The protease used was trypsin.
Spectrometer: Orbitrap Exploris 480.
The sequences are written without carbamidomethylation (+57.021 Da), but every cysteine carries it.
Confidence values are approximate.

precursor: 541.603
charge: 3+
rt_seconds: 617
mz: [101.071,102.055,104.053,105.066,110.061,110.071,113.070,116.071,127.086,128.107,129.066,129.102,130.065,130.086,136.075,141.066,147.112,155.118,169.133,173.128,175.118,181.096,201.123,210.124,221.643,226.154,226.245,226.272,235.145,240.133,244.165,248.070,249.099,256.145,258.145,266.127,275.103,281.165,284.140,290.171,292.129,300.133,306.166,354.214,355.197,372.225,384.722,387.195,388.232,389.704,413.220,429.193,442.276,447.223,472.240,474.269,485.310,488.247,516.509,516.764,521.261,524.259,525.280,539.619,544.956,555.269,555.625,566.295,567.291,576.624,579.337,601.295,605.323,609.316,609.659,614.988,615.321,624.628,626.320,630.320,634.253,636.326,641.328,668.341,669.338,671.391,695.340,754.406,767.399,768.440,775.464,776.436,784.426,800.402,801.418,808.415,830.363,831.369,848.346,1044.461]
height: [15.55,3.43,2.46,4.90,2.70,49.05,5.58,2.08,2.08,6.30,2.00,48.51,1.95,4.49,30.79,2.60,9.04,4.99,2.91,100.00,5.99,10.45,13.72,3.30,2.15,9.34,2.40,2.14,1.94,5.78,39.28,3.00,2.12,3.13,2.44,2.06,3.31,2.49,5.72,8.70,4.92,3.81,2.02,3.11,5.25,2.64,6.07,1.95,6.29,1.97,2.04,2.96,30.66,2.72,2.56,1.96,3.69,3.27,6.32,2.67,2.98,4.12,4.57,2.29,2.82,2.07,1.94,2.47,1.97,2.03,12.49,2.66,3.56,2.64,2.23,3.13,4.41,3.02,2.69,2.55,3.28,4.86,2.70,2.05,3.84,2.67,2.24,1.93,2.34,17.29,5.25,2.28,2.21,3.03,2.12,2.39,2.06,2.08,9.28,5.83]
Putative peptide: SCEKEVDPVHPAVR (highly likely)
Modified residues: only the fixed ones
Theoretical neutral mass: 1621.7882 Da
Bonds covered: 6 of 13
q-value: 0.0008
Precursor neutral mass: 1621.787 Da
Residues whose order the peaks leave open: S1-C2, E3-E5, V6-D7, P8-V9, P11-V13
Peak assignments: 102.055 is imm(E), 110.071 is imm(H), 175.118 is y1+, 221.643 is y4++, 248.070 is b2+, 290.171 is y5++, 388.232 is y7++, 442.276 is y4+, 472.240 is internal-KEVD, 579.337 is y5+, 634.253 is b5+, 775.464 is y7+, 848.346 is b7+, 1044.461 is b9+